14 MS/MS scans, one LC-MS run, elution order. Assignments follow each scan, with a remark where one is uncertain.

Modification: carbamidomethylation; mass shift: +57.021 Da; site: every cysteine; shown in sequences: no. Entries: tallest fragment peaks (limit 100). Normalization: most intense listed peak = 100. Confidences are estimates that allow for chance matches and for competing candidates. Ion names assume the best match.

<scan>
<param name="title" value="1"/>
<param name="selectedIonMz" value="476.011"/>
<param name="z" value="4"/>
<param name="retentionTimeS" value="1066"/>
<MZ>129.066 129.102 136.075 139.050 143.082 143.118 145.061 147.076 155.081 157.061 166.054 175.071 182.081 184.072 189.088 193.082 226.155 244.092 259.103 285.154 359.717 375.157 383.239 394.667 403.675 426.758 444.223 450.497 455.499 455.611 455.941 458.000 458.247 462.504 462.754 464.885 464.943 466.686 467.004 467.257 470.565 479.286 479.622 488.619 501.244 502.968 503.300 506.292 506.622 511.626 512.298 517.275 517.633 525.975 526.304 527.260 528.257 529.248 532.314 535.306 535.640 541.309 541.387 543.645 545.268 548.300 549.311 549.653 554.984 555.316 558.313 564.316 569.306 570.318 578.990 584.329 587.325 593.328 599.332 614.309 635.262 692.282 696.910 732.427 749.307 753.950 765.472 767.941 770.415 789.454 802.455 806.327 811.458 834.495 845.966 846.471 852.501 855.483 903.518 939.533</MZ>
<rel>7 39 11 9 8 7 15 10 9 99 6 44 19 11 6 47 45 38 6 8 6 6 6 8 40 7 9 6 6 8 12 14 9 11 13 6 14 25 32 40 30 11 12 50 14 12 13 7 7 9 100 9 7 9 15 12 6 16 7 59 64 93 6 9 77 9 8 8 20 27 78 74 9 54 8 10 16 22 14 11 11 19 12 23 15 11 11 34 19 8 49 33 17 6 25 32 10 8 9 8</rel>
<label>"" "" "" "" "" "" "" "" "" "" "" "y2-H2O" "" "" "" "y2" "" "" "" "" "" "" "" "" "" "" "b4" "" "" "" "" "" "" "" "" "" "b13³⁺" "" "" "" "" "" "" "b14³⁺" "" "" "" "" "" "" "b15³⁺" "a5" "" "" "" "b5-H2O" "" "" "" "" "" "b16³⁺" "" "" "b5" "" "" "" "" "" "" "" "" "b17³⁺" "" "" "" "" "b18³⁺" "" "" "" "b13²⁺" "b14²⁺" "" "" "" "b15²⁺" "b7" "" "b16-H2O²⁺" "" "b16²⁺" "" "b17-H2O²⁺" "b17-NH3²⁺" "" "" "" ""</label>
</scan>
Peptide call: REGTTPKPKRAAVAASSSS
P(correct): 0.95
Molecular formula: C78H137N27O28; Theoretical neutral mass: 1900.0126 Da; Taxon: Homo sapiens

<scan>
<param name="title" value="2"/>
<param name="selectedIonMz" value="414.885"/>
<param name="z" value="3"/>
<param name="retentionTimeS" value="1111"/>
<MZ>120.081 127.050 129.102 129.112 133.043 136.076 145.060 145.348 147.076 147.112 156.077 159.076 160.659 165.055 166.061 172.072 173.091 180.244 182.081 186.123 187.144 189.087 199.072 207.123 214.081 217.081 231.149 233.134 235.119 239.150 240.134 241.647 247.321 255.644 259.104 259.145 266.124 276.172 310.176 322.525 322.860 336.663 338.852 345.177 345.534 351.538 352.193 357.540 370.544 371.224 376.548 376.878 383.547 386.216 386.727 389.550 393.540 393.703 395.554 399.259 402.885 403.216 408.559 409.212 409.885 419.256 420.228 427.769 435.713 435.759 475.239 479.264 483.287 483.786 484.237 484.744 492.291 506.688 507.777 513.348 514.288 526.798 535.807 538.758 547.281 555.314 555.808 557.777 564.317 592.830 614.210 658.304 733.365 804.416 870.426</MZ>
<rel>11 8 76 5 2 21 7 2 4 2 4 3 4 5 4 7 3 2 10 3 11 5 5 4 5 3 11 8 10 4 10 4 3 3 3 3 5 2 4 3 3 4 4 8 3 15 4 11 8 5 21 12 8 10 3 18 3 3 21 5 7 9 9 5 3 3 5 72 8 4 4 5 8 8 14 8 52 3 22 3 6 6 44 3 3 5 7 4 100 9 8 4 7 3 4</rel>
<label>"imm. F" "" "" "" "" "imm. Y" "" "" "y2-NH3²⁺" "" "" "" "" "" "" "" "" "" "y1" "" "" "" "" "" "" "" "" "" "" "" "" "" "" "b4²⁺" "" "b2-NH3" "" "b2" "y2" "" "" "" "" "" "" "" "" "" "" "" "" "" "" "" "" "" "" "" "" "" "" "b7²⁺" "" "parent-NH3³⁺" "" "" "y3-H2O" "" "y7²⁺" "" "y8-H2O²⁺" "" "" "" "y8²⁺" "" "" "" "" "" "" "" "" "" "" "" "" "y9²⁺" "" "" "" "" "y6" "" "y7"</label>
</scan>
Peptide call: KFPHSAHQKY
P(correct): 0.90
Molecular formula: C58H83N17O14; Theoretical neutral mass: 1241.6305 Da; Taxon: Homo sapiens

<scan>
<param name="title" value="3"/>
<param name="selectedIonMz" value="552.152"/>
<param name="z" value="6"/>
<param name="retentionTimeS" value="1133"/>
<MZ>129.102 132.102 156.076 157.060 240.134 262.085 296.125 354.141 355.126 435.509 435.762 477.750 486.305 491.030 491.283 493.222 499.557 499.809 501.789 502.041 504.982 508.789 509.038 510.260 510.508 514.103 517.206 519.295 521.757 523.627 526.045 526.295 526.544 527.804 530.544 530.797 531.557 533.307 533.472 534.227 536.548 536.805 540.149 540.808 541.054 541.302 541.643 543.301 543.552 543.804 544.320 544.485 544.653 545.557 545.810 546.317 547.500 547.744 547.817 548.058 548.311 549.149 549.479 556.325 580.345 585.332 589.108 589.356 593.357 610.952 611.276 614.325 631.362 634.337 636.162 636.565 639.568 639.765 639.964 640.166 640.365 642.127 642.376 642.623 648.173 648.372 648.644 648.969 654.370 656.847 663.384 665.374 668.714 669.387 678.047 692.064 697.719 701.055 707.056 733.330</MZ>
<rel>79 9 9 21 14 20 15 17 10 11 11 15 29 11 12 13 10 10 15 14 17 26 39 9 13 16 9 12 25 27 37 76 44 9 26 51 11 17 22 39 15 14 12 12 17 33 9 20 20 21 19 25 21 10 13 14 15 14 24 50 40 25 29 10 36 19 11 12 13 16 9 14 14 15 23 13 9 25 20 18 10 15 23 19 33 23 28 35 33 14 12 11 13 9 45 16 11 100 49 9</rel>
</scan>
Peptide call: none found

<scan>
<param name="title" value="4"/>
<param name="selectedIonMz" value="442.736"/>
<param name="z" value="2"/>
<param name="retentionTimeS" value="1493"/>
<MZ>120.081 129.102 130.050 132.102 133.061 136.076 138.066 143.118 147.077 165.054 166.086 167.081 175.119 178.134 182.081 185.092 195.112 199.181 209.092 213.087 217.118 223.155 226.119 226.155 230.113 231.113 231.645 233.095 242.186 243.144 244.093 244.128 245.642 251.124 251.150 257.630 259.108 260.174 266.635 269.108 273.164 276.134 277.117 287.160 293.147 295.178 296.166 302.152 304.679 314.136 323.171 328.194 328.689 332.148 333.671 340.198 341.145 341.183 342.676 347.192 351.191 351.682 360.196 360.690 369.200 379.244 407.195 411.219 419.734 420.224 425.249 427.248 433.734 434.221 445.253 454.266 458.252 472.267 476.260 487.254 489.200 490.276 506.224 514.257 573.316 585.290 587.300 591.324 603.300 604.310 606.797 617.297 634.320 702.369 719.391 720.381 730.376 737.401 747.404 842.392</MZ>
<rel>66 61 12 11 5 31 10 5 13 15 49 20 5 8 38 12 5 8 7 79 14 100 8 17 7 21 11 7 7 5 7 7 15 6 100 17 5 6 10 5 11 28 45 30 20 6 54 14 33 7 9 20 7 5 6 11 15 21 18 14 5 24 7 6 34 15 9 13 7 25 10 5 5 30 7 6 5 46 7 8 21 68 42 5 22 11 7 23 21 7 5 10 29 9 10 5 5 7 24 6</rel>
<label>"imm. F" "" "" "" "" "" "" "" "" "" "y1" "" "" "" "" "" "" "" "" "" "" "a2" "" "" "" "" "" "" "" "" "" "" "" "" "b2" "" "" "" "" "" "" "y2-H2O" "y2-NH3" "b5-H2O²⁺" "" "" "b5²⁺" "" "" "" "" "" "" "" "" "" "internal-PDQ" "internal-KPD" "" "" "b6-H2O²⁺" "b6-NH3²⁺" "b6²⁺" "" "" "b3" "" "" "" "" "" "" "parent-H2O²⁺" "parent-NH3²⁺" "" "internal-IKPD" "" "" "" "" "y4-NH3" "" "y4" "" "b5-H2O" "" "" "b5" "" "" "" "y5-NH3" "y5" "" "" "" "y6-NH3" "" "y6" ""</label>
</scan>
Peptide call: HIKPDQF
P(correct): 0.95
Molecular formula: C41H61N11O11; Theoretical neutral mass: 883.4552 Da; Taxon: Homo sapiens

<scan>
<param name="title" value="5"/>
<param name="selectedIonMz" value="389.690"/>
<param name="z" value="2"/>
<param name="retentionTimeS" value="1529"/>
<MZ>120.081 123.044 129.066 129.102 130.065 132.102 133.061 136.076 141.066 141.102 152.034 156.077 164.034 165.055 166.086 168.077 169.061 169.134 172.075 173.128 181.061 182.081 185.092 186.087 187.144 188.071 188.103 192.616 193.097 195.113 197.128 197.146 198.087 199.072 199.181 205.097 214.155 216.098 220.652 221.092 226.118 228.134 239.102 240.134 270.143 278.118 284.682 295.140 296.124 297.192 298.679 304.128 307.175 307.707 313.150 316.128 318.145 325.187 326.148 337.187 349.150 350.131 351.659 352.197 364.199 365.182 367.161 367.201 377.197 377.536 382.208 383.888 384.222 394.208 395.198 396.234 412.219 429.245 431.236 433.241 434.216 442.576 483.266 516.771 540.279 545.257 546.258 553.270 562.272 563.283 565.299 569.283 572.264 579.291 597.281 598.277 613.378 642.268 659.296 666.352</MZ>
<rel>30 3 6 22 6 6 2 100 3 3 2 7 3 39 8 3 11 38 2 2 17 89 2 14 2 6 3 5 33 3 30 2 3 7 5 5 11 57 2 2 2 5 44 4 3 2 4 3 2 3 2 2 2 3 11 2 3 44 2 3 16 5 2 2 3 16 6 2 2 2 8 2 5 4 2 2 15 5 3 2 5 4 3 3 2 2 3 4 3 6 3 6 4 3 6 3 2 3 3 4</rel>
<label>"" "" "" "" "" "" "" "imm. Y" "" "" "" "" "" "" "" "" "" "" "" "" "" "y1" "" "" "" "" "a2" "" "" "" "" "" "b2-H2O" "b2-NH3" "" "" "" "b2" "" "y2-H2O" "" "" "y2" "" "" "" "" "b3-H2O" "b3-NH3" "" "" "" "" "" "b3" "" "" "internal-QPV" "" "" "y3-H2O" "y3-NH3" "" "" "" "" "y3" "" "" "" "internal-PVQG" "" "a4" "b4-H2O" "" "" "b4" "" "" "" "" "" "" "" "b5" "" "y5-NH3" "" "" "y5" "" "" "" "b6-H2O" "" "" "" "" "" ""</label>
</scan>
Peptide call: SQPVQGY
P(correct): 0.85
Molecular formula: C34H51N9O12; Theoretical neutral mass: 777.3657 Da; Taxon: Homo sapiens

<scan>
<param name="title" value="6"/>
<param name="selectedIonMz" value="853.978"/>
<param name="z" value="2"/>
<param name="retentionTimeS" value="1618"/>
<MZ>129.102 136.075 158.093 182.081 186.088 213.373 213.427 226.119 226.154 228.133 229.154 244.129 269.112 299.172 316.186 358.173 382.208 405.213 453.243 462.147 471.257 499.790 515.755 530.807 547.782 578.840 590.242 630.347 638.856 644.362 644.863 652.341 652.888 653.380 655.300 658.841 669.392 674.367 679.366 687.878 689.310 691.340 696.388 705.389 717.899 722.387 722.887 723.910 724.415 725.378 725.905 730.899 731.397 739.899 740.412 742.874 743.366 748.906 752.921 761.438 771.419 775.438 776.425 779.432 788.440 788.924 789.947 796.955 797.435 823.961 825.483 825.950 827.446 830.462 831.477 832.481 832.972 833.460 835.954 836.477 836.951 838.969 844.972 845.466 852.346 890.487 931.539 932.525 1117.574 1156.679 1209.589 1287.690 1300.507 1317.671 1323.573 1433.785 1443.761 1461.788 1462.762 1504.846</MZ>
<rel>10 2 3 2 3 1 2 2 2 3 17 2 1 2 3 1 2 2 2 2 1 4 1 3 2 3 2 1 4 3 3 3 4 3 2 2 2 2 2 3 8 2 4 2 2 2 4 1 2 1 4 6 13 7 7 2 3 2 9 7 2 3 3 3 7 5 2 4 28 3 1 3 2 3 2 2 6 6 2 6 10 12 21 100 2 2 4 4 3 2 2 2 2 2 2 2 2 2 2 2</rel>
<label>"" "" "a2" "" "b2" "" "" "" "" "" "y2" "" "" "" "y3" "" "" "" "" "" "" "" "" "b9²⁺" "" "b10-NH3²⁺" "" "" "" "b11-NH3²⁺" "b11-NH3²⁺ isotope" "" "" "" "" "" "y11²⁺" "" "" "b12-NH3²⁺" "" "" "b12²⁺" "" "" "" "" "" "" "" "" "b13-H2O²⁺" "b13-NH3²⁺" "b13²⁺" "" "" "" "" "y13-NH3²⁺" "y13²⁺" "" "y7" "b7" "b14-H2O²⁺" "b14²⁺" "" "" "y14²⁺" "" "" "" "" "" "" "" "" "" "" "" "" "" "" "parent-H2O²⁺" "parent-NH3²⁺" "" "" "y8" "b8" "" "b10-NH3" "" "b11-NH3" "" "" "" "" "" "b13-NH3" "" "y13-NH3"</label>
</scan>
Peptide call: NAPSHIRRKIMSSPL
P(correct): 0.98
Molecular formula: C73H127N25O20S; Theoretical neutral mass: 1705.9410 Da; Taxon: Homo sapiens

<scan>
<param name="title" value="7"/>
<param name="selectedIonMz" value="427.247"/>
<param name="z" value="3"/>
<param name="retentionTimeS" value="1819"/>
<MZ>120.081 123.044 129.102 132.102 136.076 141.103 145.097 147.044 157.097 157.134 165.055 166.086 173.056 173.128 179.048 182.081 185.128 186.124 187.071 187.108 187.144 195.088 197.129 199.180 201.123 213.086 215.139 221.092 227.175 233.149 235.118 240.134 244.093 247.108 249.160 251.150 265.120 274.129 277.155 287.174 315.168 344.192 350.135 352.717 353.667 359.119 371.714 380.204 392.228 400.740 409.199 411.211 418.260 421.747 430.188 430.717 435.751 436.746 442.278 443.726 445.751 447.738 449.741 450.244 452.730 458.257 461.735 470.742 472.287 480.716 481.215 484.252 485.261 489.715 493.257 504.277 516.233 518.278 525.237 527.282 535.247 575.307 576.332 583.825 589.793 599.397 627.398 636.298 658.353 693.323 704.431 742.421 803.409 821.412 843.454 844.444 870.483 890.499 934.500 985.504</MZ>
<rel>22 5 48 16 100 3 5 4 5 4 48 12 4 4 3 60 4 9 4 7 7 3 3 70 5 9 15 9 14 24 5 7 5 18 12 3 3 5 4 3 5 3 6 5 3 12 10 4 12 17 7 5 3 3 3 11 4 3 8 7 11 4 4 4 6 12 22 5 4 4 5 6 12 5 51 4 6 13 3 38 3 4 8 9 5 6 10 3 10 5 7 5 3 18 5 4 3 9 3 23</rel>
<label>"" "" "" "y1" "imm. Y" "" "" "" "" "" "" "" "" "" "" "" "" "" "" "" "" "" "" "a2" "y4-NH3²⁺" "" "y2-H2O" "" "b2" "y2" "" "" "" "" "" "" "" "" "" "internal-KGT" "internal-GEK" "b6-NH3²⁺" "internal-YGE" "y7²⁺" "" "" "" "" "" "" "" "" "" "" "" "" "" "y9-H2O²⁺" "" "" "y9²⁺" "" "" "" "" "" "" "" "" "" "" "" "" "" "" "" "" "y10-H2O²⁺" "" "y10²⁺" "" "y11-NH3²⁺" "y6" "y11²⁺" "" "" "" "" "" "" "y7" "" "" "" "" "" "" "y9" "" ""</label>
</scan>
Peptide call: LLYGEKGTGKTL
P(correct): 0.98
Molecular formula: C58H98N14O18; Theoretical neutral mass: 1278.7184 Da; Taxon: Homo sapiens

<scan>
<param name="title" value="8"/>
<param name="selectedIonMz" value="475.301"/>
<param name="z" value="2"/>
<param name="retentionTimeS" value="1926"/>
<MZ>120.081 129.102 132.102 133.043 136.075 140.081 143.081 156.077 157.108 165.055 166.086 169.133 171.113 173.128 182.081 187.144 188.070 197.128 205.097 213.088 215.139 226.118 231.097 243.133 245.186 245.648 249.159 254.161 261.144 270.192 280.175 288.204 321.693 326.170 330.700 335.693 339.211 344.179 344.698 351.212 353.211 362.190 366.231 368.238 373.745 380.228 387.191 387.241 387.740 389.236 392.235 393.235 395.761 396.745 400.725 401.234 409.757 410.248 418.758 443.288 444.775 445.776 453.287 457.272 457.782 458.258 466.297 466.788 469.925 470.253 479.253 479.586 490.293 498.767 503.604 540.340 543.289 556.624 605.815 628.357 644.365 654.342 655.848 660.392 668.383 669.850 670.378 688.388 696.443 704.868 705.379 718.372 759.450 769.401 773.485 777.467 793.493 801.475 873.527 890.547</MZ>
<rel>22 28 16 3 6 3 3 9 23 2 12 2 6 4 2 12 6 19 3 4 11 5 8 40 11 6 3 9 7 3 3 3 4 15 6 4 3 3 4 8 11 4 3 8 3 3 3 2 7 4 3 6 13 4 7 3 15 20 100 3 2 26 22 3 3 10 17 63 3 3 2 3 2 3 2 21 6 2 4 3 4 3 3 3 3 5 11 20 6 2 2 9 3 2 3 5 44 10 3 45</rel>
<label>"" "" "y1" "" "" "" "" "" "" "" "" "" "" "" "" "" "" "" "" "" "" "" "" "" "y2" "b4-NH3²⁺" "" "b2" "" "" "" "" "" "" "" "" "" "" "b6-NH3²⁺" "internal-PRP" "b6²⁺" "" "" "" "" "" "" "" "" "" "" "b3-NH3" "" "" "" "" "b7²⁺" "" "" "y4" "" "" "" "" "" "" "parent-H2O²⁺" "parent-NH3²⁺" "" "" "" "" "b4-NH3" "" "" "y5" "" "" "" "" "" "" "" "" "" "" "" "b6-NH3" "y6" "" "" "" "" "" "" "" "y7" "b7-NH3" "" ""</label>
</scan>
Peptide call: RPRPPTLL
P(correct): 0.98
Molecular formula: C43H76N14O10; Theoretical neutral mass: 948.5869 Da; Taxon: Homo sapiens

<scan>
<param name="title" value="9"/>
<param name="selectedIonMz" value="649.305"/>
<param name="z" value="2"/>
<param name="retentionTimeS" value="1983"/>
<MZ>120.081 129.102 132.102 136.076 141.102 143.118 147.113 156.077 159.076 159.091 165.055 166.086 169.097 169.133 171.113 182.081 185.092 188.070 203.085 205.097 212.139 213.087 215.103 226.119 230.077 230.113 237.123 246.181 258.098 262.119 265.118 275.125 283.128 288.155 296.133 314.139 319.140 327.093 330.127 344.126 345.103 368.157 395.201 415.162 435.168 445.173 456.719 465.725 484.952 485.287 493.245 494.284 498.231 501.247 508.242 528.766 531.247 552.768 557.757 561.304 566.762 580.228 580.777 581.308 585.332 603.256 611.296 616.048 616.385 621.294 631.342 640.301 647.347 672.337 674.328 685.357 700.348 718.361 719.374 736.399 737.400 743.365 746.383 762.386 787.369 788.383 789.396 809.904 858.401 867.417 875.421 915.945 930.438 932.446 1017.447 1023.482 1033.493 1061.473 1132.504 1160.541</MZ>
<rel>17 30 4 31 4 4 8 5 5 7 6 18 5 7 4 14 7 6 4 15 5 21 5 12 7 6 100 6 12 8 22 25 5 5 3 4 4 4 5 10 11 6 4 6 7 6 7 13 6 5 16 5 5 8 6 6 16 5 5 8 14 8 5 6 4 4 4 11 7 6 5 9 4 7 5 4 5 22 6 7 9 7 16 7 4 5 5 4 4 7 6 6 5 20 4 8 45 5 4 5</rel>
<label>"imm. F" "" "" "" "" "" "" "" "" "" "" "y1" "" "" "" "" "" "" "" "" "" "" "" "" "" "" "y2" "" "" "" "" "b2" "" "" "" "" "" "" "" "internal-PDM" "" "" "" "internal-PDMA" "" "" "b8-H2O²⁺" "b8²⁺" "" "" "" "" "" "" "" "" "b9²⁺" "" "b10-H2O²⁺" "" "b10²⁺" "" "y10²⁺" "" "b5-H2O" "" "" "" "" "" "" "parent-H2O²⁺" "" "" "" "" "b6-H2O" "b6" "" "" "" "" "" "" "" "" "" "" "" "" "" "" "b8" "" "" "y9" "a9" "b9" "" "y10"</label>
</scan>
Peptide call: HHSKLDPDMAF
P(correct): 0.90
Molecular formula: C57H84N16O17S; Theoretical neutral mass: 1296.5921 Da; Taxon: Homo sapiens

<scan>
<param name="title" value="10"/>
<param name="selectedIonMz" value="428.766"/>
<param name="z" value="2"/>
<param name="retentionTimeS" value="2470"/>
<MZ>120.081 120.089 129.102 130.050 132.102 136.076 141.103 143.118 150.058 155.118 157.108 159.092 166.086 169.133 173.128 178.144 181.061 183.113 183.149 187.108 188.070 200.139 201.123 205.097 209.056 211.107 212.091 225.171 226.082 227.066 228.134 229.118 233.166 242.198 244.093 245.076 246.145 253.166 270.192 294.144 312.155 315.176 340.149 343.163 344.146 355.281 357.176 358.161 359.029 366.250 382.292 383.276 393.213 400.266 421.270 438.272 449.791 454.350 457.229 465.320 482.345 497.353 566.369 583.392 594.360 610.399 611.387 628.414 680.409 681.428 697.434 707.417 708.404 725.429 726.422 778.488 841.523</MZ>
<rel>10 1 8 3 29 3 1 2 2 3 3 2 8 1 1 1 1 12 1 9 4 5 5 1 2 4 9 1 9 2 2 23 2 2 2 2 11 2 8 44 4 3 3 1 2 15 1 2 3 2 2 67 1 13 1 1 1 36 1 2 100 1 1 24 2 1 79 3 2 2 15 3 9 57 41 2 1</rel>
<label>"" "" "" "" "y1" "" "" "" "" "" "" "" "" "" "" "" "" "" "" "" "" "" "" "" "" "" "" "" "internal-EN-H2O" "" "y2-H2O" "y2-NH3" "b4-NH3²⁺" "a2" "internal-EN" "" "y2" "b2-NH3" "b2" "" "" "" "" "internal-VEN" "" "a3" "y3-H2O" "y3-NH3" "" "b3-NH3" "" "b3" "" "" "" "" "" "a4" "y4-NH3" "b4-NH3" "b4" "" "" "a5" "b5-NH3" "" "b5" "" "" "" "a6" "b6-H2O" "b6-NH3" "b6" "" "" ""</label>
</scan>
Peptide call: RIIVENL
P(correct): 0.65
Next best: RLIVENL (0.25)
I/L variants: identical fragment masses.

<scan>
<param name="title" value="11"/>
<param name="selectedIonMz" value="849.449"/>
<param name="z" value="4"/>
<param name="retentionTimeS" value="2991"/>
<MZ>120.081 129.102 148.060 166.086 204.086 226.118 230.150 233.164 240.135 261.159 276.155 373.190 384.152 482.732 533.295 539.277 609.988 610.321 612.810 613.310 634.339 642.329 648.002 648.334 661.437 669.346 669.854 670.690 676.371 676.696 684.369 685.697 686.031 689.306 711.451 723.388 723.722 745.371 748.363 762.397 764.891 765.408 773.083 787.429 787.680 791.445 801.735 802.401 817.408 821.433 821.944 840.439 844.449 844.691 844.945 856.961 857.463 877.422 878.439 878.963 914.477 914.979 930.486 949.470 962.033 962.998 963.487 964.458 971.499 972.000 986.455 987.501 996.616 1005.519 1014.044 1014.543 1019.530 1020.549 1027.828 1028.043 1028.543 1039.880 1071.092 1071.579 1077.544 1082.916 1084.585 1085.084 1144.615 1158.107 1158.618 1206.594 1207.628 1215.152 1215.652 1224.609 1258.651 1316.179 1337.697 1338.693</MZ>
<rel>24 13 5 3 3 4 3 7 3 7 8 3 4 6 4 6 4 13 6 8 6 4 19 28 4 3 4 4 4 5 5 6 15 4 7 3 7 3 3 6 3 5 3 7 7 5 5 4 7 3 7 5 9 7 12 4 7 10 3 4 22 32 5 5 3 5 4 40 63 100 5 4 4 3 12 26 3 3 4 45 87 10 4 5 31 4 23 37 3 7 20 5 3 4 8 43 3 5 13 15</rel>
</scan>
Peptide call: no peptide assigned

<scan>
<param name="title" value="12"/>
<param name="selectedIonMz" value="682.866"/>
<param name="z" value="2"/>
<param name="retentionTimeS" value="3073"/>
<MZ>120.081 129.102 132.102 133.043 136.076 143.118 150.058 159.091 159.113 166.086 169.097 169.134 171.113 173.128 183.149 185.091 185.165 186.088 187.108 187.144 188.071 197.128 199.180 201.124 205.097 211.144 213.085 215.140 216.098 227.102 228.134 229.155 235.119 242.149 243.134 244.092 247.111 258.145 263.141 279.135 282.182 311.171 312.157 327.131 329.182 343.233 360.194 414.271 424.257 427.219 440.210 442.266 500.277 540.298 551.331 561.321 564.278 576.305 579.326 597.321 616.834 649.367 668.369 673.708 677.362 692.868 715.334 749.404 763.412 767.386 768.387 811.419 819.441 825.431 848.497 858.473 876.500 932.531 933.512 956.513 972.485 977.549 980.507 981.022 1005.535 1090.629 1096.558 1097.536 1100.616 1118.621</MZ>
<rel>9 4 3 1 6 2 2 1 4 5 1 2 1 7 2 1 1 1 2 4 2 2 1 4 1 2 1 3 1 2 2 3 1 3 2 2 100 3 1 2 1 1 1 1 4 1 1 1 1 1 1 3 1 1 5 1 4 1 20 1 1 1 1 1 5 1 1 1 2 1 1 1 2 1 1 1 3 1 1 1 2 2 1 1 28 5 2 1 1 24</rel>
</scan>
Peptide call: unknown

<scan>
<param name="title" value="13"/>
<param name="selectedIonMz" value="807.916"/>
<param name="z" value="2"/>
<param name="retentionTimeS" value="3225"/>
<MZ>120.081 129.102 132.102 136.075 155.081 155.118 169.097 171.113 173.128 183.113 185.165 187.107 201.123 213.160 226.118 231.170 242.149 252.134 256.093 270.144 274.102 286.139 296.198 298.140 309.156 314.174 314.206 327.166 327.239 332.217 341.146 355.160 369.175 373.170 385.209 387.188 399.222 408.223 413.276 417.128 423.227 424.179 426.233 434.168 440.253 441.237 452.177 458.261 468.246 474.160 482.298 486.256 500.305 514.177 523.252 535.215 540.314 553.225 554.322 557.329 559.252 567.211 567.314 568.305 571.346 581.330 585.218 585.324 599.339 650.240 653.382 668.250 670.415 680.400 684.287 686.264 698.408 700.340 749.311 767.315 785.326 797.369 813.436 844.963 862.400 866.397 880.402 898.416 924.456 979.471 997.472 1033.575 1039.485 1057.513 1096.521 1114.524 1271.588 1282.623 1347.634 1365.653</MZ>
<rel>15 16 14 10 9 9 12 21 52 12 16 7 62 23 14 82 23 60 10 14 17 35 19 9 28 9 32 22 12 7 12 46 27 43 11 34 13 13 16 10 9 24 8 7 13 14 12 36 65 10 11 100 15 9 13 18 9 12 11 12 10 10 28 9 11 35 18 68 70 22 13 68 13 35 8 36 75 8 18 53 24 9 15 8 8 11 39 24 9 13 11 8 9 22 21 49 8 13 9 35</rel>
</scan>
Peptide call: not identified

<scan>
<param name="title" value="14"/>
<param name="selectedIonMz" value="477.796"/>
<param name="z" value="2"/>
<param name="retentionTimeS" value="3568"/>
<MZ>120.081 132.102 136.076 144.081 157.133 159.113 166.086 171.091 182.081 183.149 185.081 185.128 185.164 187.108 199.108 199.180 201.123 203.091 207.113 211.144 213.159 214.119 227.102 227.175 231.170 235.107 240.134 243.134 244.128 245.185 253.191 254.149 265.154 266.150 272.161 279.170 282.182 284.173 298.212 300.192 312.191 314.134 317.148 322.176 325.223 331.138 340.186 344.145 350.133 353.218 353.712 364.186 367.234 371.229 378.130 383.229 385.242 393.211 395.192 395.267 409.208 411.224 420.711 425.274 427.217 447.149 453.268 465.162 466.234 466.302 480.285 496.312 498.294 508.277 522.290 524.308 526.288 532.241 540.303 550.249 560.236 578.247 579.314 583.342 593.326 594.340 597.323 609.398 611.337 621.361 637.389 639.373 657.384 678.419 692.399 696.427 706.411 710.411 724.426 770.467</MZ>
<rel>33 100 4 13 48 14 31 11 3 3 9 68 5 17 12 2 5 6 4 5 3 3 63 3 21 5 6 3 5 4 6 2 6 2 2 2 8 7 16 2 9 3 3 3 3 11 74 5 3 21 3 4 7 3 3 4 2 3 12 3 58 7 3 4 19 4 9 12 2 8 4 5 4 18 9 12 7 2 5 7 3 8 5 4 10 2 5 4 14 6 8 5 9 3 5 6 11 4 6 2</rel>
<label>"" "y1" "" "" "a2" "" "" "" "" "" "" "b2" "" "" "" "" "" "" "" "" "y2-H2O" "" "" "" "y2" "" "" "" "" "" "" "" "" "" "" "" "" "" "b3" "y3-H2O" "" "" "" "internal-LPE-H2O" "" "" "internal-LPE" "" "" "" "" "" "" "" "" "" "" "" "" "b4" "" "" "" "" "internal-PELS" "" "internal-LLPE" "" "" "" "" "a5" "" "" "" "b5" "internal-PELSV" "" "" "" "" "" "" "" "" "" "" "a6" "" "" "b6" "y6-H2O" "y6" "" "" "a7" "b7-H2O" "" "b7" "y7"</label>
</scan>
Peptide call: ALLPELSVL
P(correct): 0.98
Molecular formula: C45H79N9O13; Theoretical neutral mass: 953.5797 Da; Taxon: Homo sapiens

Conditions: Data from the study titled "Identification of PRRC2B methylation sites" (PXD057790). The sample under study is from Homo sapiens. Experimental condition: strain: HEK 293T; extract: chymotrypsin digest. For digestion, chymotrypsin was used. Run on Q Exactive, fragmented with HCD.